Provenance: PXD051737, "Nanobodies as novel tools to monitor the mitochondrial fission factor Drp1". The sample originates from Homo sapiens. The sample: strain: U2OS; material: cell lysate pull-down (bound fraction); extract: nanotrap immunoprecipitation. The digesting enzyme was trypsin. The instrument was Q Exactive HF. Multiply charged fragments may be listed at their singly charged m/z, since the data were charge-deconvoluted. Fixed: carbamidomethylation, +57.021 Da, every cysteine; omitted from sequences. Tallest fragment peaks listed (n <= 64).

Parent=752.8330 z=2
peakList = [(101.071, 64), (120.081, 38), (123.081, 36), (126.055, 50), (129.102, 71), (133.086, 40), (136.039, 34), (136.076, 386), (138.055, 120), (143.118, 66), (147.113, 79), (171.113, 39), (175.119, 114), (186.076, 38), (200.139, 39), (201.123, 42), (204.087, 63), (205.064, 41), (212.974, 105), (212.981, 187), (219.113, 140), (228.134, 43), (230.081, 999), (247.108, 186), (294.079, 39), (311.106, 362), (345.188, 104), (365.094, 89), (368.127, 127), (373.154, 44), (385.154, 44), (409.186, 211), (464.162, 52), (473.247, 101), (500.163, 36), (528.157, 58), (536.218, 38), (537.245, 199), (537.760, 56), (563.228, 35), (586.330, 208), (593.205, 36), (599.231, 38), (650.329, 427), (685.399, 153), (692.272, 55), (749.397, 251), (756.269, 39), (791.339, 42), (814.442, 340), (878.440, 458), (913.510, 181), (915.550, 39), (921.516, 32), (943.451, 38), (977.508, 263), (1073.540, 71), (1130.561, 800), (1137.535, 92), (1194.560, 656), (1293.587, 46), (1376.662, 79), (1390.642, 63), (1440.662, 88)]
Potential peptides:
1) YM[Oxidation]GCVEVLQSM[Oxidation]R - very high, 99%
Modifications: oxidation on M2 and oxidation on M11
Formula: C61H101N17O21S3
Monoisotopic mass: 1503.6520 Da
Mass error: -0.4 ppm
Matched intensity: 68%
Backbone bonds with an ion: 9 of 11
Neutral mass: 1503.651 Da
Order not fixed by the main ion series: Y1-M2, S10-M11
Peaks accounted for:
y1 +R 175.119
y3 +SM[Oxidation] 409.186
y4 +Q 537.245
y5 +L 650.329
y6 +V 749.397
y7 +E 878.440
y8 +V 977.508
y9 +C 1137.535
y10 +G 1194.560
b2 +YM[Oxidation] 311.106
b3 +G 368.127
b4 +C 528.157
b6 +VE 756.269
y3-CH4SO 345.188
y4-CH4SO 473.247
y5-CH4SO 586.330
y6-CH4SO 685.399
y7-CH4SO 814.442
y8-CH4SO 913.510
y9-CH4SO 1073.540
y10-CH4SO 1130.561
b2-CH4SO 247.108
b4-CH4SO 464.162
b5-CH4SO 563.228
b6-CH4SO 692.272
b7-CH4SO 791.339
a4 500.163
internal M[Oxidation]GC 365.094
imm. Q 101.071
imm. Y 136.076